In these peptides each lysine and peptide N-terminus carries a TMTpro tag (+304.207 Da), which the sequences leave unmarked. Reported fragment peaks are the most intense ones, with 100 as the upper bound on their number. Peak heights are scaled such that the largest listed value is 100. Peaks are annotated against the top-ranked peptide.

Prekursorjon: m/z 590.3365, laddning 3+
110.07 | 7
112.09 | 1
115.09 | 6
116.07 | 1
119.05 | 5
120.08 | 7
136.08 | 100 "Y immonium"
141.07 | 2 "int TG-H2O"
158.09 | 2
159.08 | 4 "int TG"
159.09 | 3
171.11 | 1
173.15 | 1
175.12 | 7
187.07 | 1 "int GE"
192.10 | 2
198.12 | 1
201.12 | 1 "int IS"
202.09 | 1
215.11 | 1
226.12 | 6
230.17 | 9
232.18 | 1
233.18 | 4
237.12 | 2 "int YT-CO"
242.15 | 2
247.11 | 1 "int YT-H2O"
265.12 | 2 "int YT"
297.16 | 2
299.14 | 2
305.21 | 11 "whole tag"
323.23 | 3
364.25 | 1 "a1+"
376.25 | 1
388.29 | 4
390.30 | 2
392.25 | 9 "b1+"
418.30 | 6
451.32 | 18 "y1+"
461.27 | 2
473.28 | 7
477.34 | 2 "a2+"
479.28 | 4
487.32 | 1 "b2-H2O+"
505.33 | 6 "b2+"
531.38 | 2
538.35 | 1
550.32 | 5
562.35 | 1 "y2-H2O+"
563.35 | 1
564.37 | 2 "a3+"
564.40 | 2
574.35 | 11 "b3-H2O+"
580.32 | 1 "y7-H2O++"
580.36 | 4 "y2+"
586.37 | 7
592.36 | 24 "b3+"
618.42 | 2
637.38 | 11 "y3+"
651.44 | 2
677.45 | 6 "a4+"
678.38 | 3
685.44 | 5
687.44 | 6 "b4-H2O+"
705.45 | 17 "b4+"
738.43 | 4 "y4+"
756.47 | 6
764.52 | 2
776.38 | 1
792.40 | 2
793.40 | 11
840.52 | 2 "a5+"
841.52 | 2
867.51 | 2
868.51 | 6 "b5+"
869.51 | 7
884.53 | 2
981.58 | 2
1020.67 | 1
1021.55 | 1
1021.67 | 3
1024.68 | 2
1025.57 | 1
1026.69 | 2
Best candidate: SISLYYTGEK (confident, 99%)
Modifications: only the fixed ones
Calculated mass: 1767.9904 Da
Share of listed intensity explained: 59%
Bond coverage: 9 of 9
Species: Homo sapiens
Neutral mass: 1767.988 Da

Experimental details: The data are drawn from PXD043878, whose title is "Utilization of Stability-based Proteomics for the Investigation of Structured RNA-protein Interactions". Sample: Homo sapiens. Experimental condition: strain: LNCaP; material: nuclear lysate. Proteins were subjected to digestion with trypsin. The peptide ions were fragmented by HCD; the mass spectrometer was Orbitrap Exploris 480.